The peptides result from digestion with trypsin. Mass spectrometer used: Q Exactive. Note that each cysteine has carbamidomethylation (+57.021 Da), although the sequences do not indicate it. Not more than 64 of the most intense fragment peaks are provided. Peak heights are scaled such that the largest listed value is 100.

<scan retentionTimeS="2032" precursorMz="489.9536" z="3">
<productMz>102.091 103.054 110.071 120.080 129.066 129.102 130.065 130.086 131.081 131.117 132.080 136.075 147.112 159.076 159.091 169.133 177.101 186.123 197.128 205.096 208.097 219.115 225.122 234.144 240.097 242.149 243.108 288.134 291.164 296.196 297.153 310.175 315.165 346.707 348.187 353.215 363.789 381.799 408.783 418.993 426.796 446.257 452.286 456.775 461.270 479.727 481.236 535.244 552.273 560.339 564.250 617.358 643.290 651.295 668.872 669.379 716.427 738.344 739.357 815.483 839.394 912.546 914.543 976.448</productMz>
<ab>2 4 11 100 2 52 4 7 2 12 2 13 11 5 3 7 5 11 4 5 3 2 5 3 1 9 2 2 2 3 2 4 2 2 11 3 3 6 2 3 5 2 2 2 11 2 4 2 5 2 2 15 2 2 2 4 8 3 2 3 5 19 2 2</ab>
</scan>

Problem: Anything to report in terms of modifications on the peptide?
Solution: Modifications to report: none.

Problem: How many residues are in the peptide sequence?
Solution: 15 residues.

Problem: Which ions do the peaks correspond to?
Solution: 147.112: y1 +K, 234.144: y2 +S, 291.164: y3 +G, 348.187: y4 +G, 461.270: y5 +L, 560.339: y6 +V, 617.358: y7 +G, 716.427: y8 +V, 912.546: y10 +PV, 456.775: y10 2+, 242.149: b2 +LQ, 129.102: y1-H2O, 130.086: y1-NH3, 225.122: b2-NH3, 296.196: internal PVV, 297.153: internal EGK-H2O, 315.165: internal EGK, 353.215: internal PVVG, 452.286: internal PVVGV

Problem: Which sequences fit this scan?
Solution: LQEGKPVVGVLGGSK, very strong, 99%

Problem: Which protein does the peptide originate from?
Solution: N5-carboxyaminoimidazole ribonucleotide mutase (purE, A0A0K2GI72), residues 19 to 33.

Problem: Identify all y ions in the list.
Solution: y1, y2, y3, y4, y5, y6, y7, y8 and y10.

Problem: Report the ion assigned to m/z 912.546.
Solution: At m/z 912.546: y10, corresponding to the last 10 residues (PVVGVLGGSK), charge 1+.

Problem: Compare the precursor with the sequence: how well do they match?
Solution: theoretical_mz=489.9558; error=-4.6 ppm.